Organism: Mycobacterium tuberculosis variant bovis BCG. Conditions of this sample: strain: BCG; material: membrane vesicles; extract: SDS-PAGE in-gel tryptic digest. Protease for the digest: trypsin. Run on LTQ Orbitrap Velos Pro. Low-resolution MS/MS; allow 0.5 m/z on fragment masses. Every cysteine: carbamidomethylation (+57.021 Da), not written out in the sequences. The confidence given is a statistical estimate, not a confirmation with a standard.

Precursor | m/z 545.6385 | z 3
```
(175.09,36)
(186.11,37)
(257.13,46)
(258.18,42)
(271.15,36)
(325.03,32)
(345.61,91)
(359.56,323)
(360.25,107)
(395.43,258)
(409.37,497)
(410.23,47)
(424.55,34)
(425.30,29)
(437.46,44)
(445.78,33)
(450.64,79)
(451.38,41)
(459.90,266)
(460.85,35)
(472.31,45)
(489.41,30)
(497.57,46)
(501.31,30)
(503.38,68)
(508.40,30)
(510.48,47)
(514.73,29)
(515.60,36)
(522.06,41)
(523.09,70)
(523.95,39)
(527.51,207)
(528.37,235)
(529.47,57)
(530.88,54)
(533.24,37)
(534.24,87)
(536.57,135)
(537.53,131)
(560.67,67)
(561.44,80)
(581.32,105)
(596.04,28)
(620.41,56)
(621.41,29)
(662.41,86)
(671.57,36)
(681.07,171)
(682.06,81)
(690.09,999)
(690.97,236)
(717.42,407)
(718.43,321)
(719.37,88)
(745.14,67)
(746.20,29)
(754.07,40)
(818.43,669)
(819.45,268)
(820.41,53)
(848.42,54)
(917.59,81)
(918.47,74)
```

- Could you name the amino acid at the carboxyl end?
  It is lysine (K).

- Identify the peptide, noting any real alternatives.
  AGKPVQHVTPPQTFK, very high, 99%

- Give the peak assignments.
  m/z 690.09: y12(2+)
m/z 818.43: y7
m/z 409.37: b8(2+)
m/z 717.42: y6
m/z 359.56: b7(2+) or y6(2+)
m/z 819.45: y7+i
m/z 459.90: b9(2+)
m/z 681.07: y12-H2O(2+)
m/z 581.32: b6
m/z 662.41: b13-H2O(2+)
m/z 917.59: y8
m/z 620.41: y5
m/z 257.13: b3
m/z 754.07: y13(2+)
m/z 671.57: b13(2+)
m/z 508.40: b10(2+)
m/z 621.41: y5+i

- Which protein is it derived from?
  Probable sulfate-binding lipoprotein SubI (subI, P71744), residues 250 to 264.

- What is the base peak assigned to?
  Ion y12(2+) is the peak at m/z 690.09: the last 12 residues (PVQHVTPPQTFK), charge 2+.

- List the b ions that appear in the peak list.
  b3, b6, b8, b9, b10 and b13.

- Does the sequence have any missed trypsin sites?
  Count: 0.